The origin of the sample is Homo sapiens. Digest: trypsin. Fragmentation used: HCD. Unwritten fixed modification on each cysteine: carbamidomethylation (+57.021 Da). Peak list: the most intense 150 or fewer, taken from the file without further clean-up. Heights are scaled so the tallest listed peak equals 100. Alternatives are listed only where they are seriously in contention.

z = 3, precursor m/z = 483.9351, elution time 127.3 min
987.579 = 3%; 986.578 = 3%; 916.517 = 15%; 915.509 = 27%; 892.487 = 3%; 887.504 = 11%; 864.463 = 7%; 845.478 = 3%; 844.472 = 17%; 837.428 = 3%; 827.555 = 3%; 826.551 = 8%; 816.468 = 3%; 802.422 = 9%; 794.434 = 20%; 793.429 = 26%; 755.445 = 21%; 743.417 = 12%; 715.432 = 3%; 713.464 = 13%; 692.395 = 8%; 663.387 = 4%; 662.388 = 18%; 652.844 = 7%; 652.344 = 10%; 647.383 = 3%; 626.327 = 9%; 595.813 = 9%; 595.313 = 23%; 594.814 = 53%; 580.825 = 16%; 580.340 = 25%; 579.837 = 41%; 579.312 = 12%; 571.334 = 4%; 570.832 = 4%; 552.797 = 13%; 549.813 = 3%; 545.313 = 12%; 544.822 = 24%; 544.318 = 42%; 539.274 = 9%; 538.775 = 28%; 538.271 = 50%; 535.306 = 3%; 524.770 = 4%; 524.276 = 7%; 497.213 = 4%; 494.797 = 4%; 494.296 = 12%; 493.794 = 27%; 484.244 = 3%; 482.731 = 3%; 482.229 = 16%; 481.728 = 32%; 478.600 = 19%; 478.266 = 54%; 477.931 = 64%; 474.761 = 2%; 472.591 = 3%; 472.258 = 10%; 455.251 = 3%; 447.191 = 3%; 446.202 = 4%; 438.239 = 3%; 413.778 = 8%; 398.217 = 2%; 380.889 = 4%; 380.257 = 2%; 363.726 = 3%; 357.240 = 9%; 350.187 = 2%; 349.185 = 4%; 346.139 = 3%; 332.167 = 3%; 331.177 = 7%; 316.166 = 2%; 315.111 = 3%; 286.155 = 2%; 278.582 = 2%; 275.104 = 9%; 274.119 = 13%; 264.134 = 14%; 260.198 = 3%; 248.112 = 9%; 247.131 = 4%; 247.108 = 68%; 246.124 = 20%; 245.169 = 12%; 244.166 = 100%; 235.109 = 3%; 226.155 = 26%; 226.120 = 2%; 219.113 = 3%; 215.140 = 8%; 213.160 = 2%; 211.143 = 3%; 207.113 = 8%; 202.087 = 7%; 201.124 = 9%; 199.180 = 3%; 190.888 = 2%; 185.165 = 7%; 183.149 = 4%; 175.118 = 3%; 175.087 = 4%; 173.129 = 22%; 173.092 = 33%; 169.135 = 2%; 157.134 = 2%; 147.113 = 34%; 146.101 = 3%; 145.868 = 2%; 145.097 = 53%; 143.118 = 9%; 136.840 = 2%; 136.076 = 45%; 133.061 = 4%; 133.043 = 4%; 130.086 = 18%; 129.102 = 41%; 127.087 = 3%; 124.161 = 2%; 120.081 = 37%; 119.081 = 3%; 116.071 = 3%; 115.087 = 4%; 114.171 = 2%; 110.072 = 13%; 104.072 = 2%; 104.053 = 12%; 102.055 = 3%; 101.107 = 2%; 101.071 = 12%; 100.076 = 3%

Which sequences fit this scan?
{"QYATCLSRLLPK": "high, 99%"}

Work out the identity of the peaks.
244.166 y2, 477.931 precursor-H2O+++, 478.266 precursor-H2O+++ iso1, 145.097 internal AT-CO, 594.814 b10-H2O++, 538.271 b9-H2O++, 136.076 Y immonium, 544.318 y9++, 579.837 y10++, 129.102 y1-H2O, 147.113 y1, 173.092 internal AT, 481.728 b8-H2O++, 538.775 b9-H2O++ iso1, 493.794 y8++, 226.155 y2-H2O, 580.340 y10++ iso1, 544.822 y9++ iso1, 595.313 b10-H2O++ iso1, 173.129 internal LS-CO, 478.600 precursor-H2O+++ iso2, 130.086 y1-NH3, 482.229 b8-H2O++ iso1, 264.134 a2, 713.464 y6, 274.119 b2-H2O, 101.071 a1, 494.296 y8++ iso1, 245.169 y2 iso1, 652.344 b11++, 595.813 b10-H2O++ iso2, 275.104 b2-NH3, 201.124 internal LS, 539.274 b9-H2O++ iso2, 357.240 y6++, 413.778 y7++, 826.551 y7, 207.113 internal YA-CO, 652.844 b11++ iso1, 446.202 b4-H2O, 571.334 y10-H2O++ iso1, 183.149 internal LP-CO, 570.832 y10-H2O++, 133.043 C(cam) immonium, 494.797 y8++ iso2, 447.191 b4-NH3, 987.579 y8 iso1, 211.143 internal LP, 482.731 b8-H2O++ iso2, 986.578 y8, 235.109 internal YA, 346.139 b3-NH3, 827.555 y7 iso1, 146.101 internal AT-CO iso1, 101.107 K immonium

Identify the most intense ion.
The signal at m/z 244.166 is annotated y2: the last 2 residues (PK), charge 1+.